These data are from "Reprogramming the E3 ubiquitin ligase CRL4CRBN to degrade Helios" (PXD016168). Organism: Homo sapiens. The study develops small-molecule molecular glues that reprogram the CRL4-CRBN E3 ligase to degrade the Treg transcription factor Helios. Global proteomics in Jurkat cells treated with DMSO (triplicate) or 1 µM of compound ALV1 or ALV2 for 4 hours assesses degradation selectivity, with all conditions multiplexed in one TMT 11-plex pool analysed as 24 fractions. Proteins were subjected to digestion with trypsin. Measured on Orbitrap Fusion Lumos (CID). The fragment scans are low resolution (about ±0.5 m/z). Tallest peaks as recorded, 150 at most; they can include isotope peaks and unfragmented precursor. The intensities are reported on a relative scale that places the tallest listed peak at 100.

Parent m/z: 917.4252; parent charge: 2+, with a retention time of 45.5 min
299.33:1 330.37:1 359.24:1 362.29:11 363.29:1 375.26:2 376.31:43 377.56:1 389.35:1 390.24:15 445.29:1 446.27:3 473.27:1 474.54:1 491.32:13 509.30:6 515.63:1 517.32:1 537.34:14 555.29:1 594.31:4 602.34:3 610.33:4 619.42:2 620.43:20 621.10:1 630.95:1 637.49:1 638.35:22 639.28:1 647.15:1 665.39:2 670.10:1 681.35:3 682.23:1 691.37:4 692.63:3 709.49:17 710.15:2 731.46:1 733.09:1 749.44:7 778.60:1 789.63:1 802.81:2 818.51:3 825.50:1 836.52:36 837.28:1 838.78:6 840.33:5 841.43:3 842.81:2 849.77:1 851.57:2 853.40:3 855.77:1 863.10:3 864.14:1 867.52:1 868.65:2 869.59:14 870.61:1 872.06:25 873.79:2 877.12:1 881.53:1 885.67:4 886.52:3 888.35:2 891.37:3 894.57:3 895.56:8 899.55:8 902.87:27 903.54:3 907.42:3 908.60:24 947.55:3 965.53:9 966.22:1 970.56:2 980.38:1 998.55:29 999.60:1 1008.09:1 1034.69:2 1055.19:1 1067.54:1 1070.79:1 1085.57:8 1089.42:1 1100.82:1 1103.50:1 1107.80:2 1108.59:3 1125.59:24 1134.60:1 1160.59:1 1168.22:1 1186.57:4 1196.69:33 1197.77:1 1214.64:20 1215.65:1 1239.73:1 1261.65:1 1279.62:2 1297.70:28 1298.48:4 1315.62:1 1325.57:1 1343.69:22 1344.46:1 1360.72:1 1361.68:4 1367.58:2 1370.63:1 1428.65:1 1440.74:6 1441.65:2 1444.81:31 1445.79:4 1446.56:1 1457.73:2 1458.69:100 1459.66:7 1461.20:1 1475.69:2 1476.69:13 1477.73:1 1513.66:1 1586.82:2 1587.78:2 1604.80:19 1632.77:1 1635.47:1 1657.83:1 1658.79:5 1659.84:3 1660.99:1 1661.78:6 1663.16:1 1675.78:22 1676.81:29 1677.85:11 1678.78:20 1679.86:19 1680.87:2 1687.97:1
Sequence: [TMT6plex]-C[Carbamidomethyl]FTAC[Carbamidomethyl]ESEEDK[TMT6plex]
How sure: very strong
Formula: C70[13C]8H122N16[15N]2O28S2
Theoretical neutral mass: 1832.8326 Da
Mass error: +1.7 ppm
Share of listed intensity explained: 62%
Bond coverage: 10 of 10
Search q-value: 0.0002
Observed mass: 1832.836 Da
Residues whose order the peaks leave open: none
Ions assigned: {"362.29": "a1", "376.31": "y1", "390.24": "b1", "491.32": "y2", "509.30": "a2", "537.34": "b2", "610.33": "a3", "620.43": "y3 or b3-H2O", "638.35": "b3", "639.28": "b3 iso1", "691.37": "b4-H2O", "709.49": "b4", "749.44": "y4", "818.51": "y5-H2O", "836.52": "y5", "869.59": "b5", "870.61": "b5 iso1", "908.60": "p-H2O 2+", "947.55": "y6-H2O", "965.53": "y6", "970.56": "a6", "998.55": "b6", "999.60": "b6 iso1", "1085.57": "b7", "1108.59": "y7-NH3", "1125.59": "y7", "1186.57": "a8", "1196.69": "y8", "1197.77": "y8 iso1", "1214.64": "b8", "1215.65": "b8 iso1", "1279.62": "y9-H2O", "1297.70": "y9", "1343.69": "b9", "1440.74": "b10-H2O", "1441.65": "b10-H2O iso1", "1444.81": "y10", "1445.79": "y10 iso1", "1458.69": "b10", "1459.66": "b10 iso1"}